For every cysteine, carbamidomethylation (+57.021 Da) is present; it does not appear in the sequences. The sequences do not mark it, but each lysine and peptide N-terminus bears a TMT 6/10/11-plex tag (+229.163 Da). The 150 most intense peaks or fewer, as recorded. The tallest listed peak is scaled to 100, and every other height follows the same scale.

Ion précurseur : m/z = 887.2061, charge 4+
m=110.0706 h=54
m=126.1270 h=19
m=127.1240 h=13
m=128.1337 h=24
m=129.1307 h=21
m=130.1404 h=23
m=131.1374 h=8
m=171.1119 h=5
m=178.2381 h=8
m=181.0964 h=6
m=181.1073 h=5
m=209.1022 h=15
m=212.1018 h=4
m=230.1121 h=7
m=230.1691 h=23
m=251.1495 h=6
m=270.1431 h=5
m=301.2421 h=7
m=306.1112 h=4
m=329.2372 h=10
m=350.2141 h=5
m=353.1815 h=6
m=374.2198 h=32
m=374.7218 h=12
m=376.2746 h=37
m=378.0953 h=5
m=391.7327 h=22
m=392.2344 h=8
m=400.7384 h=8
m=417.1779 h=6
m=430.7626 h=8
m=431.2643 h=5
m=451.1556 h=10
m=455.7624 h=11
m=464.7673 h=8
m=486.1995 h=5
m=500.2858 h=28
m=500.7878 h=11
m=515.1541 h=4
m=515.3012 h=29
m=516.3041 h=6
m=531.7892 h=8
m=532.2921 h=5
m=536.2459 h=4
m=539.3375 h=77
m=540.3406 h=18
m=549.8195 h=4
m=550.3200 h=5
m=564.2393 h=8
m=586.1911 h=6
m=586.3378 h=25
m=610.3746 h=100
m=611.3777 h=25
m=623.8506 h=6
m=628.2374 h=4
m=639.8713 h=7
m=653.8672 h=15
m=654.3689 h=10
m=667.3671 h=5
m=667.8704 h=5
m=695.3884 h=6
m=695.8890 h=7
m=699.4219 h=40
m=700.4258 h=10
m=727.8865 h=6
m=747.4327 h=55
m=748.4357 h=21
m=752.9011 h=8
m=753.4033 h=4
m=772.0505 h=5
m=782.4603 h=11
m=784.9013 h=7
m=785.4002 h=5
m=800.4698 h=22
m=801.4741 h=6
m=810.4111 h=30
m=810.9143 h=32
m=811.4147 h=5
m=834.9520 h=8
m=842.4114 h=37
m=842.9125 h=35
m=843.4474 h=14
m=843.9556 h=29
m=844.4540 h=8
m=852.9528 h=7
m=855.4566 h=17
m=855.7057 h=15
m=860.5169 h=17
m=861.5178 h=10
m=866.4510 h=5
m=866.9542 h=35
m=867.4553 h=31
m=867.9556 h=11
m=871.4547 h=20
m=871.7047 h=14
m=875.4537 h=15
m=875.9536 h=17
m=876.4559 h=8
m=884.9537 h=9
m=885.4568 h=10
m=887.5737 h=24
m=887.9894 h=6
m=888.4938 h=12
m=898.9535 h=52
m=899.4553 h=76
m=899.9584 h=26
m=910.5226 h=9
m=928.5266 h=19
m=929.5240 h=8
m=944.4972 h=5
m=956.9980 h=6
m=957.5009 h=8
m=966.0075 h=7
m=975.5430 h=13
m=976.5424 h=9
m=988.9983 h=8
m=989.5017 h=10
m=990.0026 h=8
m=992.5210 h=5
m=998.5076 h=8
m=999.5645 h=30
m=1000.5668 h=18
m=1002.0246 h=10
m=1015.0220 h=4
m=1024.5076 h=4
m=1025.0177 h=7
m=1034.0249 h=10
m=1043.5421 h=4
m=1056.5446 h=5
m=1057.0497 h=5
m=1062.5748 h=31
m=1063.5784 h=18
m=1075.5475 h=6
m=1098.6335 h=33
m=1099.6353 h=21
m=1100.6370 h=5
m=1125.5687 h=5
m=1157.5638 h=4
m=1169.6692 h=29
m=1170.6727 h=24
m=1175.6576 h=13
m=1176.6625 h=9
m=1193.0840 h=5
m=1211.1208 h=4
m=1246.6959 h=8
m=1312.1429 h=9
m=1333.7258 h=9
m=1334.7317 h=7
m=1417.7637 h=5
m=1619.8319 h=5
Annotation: y3 610.3746, y2 539.3375, b15++ 13C 899.4553, y4 747.4327, immonium H 110.0706, b15++ 898.9535, b5 699.4219, b14++ 842.4114, y1 376.2746, b14++ 13C 842.9125, b9 1098.6335, y4++ 374.2198, y7 1062.5748, b8 999.5645, b3 515.3012, b10 1169.6692, b15++ 13C2 899.9584, b4 586.3378, y3 13C 611.3777, b10 13C 1170.6727, reporter ion 128.1337, cleaved tag 230.1691, reporter ion 130.1404, b6 800.4698, reporter ion 129.1307, b9 13C 1099.6353, y4 13C 748.4357, b7 928.5266, reporter ion 126.1270, y2 13C 540.3406, b8 13C 1000.5668, y7 13C 1063.5784, y5 860.5169, y14++ 13C 875.9536, int AH 209.1022, b11++ 653.8672, y14++ 875.4537, y8 1175.6576, reporter ion 127.1240, y6 975.5430, y4++ 13C 374.7218, b6-H2O 782.4603, y5 13C 861.5178, b1 329.2372, b17-H2O++ 13C 989.5017, b11++ 13C 654.3689, b5 13C 700.4258, y6 13C 976.5424, b7-H2O 910.5226, y10 1333.7258, y8 13C 1176.6625, y5++ 430.7626, b7 13C 929.5240, b17-H2O++ 13C2 990.0026, y9 1246.6959, reporter ion 131.1374, y7++ 531.7892, b17-H2O++ 988.9983, y14++ 13C2 876.4559, b13++ 784.9013, int TQ 230.1121, b18-NH3++ 1025.0177, a1 301.2421, y10 13C 1334.7317, b6 13C 801.4741, int PTAM(+15.99) 417.1779, y9++ 623.8506, b3 13C 516.3041, int LH 251.1495, y10++ 667.3671, y5++ 13C 431.2643, int PTA 270.1431, b13++ 13C 785.4002, int AH-CO 181.1073, int AV 171.1119, int M(+15.99)DD 378.0953, b9 13C2 1100.6370, y7++ 13C 532.2921, y14-H2O++ 866.4510, y10++ 13C 667.8704, int TQ-H2O 212.1018, int HM(+15.99)DD 515.1541, int AM(+15.99)S 306.1112, b18-H2O++ 1024.5076
Putative peptide: VADALTQAVAHM(+15.99)DDLPTAM(+15.99)SALSDLHAYK - 0.99
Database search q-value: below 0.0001; Observed mass: 3544.795 Da; Order taken from the database: A2-D3, M12-D13, P16-M19

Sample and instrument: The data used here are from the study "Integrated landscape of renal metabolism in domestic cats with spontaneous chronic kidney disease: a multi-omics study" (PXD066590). Biological source: Felis catus. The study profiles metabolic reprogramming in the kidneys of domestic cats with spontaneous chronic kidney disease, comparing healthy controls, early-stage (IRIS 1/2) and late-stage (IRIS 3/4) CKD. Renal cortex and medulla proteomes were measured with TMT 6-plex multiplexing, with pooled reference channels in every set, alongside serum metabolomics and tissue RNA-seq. Sample conditions: material: kidney cortex. The sample was digested using trypsin. Data acquired on Orbitrap Fusion Lumos.